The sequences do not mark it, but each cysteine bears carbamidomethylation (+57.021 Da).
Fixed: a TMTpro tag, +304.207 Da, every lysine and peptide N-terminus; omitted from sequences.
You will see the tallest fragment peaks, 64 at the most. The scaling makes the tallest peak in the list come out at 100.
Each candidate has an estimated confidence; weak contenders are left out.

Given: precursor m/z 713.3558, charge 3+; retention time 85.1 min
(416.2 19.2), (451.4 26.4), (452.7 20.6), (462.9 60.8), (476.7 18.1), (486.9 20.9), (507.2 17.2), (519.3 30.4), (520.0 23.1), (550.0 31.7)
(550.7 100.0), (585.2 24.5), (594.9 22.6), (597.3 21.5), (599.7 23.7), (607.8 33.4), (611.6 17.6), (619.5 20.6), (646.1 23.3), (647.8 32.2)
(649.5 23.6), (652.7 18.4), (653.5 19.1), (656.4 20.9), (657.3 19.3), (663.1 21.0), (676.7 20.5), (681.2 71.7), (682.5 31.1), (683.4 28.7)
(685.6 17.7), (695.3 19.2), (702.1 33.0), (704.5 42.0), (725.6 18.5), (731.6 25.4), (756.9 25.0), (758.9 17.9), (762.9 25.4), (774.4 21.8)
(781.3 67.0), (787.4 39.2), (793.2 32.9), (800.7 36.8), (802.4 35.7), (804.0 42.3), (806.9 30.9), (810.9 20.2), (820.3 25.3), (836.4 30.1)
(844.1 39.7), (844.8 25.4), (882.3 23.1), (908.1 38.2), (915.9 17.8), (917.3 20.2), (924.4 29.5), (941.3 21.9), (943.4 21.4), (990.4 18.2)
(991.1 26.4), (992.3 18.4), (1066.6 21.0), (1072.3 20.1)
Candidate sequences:
  MNMPYMDAVVHEIQR (confidence 0.95)
Molecular formula: C86[13C]7H149N23[15N]2O26S3 | Calculated mass: 2137.0443 Da | Precursor mass error: +0.6 ppm | From protein: Cytochrome P450 2E1 (Cyp2e1, Q05421) | Protein positions: 345-359 | Protein's organism: Mus musculus | Precursor neutral mass: 2137.046 Da | Order taken from the database: M1-Y5, D7-V9, H11-E12, I13-R15
Peak annotations: {"b3 or y11(2+)": 681.2, "y6": 781.3, "y5": 682.5, "b5": 941.3, "y9": 1066.6, "b6": 1072.3, "y3": 416.2}

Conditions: The sample under study is from Mus musculus. Sample conditions: material: liver; mixed channels: liver from 8 mouse strains (129S1/SvImJ, A/J, C57BL/6J, CAST/EiJ, NOD/ShiLtJ, NZO/HlLtJ, PWK/PhJ, WSB/EiJ). Proteolysis was carried out with trypsin. Instrument: Orbitrap Eclipse, CID. Fragment m/z values are accurate only to about 0.5.